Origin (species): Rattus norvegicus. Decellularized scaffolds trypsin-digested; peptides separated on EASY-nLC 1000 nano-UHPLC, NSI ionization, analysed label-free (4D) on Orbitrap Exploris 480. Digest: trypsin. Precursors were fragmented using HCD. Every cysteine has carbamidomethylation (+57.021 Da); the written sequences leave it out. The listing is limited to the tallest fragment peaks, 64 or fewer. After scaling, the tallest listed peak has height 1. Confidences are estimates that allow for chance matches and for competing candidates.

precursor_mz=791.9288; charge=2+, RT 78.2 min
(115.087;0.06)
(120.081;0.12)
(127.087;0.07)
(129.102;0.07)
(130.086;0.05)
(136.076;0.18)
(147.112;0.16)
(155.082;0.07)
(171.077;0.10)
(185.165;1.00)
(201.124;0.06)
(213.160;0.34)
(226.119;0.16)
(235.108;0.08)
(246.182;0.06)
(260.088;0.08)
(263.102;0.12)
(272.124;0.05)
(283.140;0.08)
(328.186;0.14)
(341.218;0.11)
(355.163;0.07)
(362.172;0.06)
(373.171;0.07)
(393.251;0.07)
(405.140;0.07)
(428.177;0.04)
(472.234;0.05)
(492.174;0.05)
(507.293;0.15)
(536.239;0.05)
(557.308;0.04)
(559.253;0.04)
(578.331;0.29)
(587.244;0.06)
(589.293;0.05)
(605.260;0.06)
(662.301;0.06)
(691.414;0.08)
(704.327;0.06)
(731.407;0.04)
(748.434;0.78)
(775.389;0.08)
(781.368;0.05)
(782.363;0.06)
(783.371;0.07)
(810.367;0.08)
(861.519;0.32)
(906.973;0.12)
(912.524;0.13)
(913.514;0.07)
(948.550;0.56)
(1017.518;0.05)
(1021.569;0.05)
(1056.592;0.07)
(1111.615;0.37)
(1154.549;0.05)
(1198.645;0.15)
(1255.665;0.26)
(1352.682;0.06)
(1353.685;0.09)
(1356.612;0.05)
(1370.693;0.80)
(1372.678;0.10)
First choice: LVDGSYSIGIANFVK
Match probability: 99%
Chemical formula: C73H115N17O22
Error: +1.8 ppm
Organism: Rattus norvegicus
Explained peaks: 147.112 (y_1+ +K) | 246.182 (y_2+ +V) | 393.251 (y_3+ +F) | 507.293 (y_4+ +N) | 578.331 (y_5+ +A) | 691.414 (y_6+ +I) | 748.434 (y_7+ +G) | 861.519 (y_8+ +I) | 948.550 (y_9+ +S) | 1111.615 (y_10+ +Y) | 1198.645 (y_11+ +S) | 1255.665 (y_12+ +G) | 1370.693 (y_13+ +D) | 213.160 (b_2+ +LV) | 328.186 (b_3+ +D) | 129.102 (y_1-H2O+) | 130.086 (y_1-NH3+) | 731.407 (y_7-NH3+) | 1352.682 (y_13-H2O+) | 704.327 (b_7-H2O+) | 185.165 (a_2+) | 201.124 (int(SI)) | 260.088 (int(DGS)) | 272.124 (int(VDG)) | 120.081 (imm F) | 136.076 (imm Y) | 1353.685 (y_13-H2O+ M+1)